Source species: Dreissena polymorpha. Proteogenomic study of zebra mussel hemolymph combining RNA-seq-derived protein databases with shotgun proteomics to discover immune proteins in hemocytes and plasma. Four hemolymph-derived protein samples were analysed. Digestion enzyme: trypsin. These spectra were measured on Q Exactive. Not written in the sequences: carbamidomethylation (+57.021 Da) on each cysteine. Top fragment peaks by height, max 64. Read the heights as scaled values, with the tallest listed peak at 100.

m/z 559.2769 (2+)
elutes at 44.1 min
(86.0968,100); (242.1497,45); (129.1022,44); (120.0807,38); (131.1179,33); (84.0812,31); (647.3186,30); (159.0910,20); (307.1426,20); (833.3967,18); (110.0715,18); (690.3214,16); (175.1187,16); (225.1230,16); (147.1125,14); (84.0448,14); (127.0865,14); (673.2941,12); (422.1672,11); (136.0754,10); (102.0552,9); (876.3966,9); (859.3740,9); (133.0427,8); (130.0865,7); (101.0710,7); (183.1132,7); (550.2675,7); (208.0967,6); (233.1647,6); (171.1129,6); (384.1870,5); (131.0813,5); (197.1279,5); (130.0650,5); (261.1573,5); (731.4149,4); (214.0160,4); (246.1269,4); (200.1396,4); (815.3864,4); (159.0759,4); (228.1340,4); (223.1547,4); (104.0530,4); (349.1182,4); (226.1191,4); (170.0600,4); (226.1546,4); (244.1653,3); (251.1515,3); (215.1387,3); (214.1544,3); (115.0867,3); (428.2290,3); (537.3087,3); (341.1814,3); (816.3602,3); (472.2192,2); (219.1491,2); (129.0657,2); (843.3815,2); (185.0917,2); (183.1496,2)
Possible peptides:
  LQWPK(carb)DCK [0.85]
Modifications: carbamylation on K5 | Cleavages seen: 5 of 7 | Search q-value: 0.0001 | Order not shown by the fragments: L1-Q2, P4-K5
Annotated peaks:
ion	m/z
imm. L/I	86.0968
b2	242.1497
y1-H2O	129.1022
imm. K-NH3	84.0812
imm. W	159.0910
y2	307.1426
y5	690.3214
b2-NH3	225.1230
y1	147.1125
imm. Q-NH3	84.0448
y5-NH3	673.2941
y3	422.1672
y6	876.3966
y6-NH3	859.3740
imm. C(cam)	133.0427
y1-NH3	130.0865
imm. Q	101.0710
parent-H2O++	550.2675
int. PK(carb)D	384.1870
a2	214.1544
b3	428.2290